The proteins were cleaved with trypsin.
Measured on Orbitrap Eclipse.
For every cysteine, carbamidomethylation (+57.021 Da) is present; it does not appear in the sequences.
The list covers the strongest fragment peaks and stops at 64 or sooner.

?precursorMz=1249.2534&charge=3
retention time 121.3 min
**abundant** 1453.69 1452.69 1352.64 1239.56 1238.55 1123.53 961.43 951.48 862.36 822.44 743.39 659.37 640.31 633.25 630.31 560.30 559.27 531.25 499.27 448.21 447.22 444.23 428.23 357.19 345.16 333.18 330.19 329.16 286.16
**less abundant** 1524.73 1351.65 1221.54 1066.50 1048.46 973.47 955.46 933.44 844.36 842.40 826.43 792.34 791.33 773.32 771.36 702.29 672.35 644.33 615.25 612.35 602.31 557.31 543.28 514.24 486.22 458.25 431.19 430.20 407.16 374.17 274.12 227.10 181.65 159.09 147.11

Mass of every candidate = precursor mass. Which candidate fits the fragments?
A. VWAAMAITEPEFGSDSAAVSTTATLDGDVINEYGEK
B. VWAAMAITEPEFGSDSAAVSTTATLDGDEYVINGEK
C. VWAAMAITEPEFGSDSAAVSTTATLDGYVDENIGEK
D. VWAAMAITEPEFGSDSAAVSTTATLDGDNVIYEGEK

Select B (VWAAMAITEPEFGSDSAAVSTTATLDGDEYVINGEK). Ion matches (b and y): 15 for A, 19 for B, 15 for C and 15 for D.

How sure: 0.99
Annotation: 147.11 -> y1; 333.18 -> y3; 447.22 -> y4; 560.30 -> y5; 659.37 -> y6; 330.19 -> y6^2; 822.44 -> y7; 951.48 -> y8; 1066.50 -> y9; 1123.53 -> y10; 1238.55 -> y11; 1351.65 -> y12; 1452.69 -> y13; 286.16 -> b2; 357.19 -> b3; 428.23 -> b4; 559.27 -> b5; 630.31 -> b6; 743.39 -> b7; 430.20 -> y4-NH3; 543.28 -> y5-NH3; 1221.54 -> y11-NH3; 826.43 -> b8-H2O; 955.46 -> b9-H2O; 602.31 -> a6; 227.10 -> int(EP); 274.12 -> int(AAM); 329.16 -> int(WAA); 345.16 -> int(AAMA); 374.17 -> int(PEF); 407.16 -> int(FGSD); 431.19 -> int(PEFG); 633.25 -> int(PEFGSD); 159.09 -> imm(W); 1239.56 -> y11 M+1; 1453.69 -> y13 M+1